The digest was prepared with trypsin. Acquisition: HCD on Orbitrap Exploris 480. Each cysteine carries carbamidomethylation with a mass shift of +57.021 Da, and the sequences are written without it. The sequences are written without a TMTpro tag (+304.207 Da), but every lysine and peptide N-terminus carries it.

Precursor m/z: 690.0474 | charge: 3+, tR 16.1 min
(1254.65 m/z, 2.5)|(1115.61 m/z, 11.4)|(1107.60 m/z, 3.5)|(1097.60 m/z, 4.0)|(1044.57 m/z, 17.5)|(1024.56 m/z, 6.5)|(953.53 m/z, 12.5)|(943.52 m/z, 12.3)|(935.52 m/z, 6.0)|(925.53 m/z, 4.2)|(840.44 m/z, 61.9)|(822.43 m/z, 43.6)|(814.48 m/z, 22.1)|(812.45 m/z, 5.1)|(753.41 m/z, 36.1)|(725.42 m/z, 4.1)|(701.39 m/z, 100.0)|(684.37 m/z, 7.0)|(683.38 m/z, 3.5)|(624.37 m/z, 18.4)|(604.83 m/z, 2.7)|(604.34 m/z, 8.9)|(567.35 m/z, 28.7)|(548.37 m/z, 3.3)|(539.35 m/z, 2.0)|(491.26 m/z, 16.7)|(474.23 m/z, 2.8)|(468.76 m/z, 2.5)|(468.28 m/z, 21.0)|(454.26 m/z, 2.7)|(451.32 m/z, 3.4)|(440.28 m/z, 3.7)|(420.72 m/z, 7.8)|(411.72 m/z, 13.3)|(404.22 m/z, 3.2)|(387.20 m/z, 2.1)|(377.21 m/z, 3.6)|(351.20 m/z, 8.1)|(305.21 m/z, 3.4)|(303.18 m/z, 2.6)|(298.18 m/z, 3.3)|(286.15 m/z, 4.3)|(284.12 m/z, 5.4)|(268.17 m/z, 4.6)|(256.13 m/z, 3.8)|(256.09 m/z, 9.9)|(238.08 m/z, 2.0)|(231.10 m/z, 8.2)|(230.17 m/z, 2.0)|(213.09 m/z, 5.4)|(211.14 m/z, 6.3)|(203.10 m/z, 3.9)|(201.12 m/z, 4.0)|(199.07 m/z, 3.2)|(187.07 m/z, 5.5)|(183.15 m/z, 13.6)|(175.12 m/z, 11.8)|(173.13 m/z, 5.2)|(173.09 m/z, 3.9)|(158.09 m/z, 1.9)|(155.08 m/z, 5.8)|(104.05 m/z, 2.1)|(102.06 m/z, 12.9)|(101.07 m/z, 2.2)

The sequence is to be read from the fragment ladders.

The precursor's neutral mass is 2067.120 Da, given m/z 690.0474 and charge 3+.

y series, C-terminal end first, starting from the mass of water plus a proton (19.018):
y1 175.12: +156.10 = R
y2 303.18: +128.06 = Q
y3 404.22: +101.04 = T
y4 491.26: +87.04 = S
y5 604.34: +113.08 = L/I
y6 701.39: +97.05 = P
y7 814.48: +113.09 = L/I
y8 943.52: +129.04 = E
y9 1044.57: +101.05 = T
y10 1115.61: +71.04 = A
Final y -> MH+: 952.52 = an unresolved gap

The b-ion series, read from the N-terminus, with a start of 1.007 (one proton):
b1 468.28: +467.27 = Y with the terminal +304.21
b2 567.35: +99.07 = V
b3 624.37: +57.02 = G
b4 753.41: +129.04 = E
b5 840.44: +87.03 = S
b6 953.53: +113.09 = L/I
b7 1024.56: +71.03 = A
b9 1254.65: +230.09 = a gap that fits E + T, or M + V (order open)

The peptide assignment is YVGESLATELPISTQR, for which the calculated mass is 2067.117 Da. Caveat: nothing in these steps tells L from I.

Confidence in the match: secure
Peak identities: 101.07 is imm. Q | 102.06 is imm. E | 155.08 is internal AT-18 | 158.09 is y1-17 | 173.09 is internal AT | 173.13 is internal SL-28 | 175.12 is y1 | 183.15 is internal LP-28 | 187.07 is internal GE | 201.12 is internal SL | 203.10 is internal TE-28 | 211.14 is internal LP | 213.09 is internal TE-18 | 231.10 is internal TE | 286.15 is y2-17 | 298.18 is internal PIS | 303.18 is y2 | 305.21 is tag ion | 351.20 is y6^2 | 387.20 is y3-17 | 404.22 is y3 | 440.28 is a1 | 468.28 is b1 | 474.23 is y4-17 | 491.26 is y4 | 539.35 is a2 | 567.35 is b2 | 604.34 is y5 | 624.37 is b3 | 683.38 is y6-18 | 684.37 is p-17^3 | 701.39 is y6 | 725.42 is a4 | 753.41 is b4 | 812.45 is a5 | 814.48 is y7 | 822.43 is b5-18 | 840.44 is b5 | 925.53 is a6 | 935.52 is b6-18 | 943.52 is y8 | 953.53 is b6 | 1024.56 is b7 | 1044.57 is y9 | 1097.60 is y10-18 | 1107.60 is b8-18 | 1115.61 is y10 | 1254.65 is b9